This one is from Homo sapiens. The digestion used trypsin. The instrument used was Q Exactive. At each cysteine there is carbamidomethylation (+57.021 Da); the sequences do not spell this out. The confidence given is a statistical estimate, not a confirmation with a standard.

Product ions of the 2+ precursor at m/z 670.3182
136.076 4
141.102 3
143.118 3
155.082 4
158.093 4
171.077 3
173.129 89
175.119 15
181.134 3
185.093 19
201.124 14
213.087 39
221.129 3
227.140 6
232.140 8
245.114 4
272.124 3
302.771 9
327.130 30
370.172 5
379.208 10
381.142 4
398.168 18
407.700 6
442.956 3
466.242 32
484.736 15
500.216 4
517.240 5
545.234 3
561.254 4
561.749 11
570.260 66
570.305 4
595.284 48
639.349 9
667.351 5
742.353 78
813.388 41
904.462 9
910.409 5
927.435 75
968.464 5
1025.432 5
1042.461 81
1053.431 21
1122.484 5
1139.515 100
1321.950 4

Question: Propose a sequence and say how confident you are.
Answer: {"SIPDNAFQ(+0.98)SFGR": "99%"}

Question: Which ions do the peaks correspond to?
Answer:
158.09 y1-NH3
173.13 a2
175.12 y1
185.09 internal PD-CO
201.12 b2
213.09 internal PD
232.14 y2
327.13 internal PDN
379.21 y3
398.17 internal PDNA
466.24 y4
545.23 internal PDNAF
561.25 y10-H2O²⁺
561.75 y10-NH3²⁺
570.26 y10²⁺
595.28 y5
742.35 y6
813.39 y7
910.41 y8-NH3
927.44 y8
1025.43 y9-NH3
1042.46 y9
1122.48 y10-NH3
1139.52 y10

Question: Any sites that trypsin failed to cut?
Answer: Zero missed sites.

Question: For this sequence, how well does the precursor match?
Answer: Compared with the calculated m/z (670.3175), the error amounts to +1.1 ppm.

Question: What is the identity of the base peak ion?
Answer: What appears at m/z 1139.515 is y10, namely the last 10 residues (PDNAFQSFGR), charge 1+.

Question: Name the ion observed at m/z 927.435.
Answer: The ion y8 accounts for m/z 927.435: the last 8 residues (NAFQSFGR), charge 1+.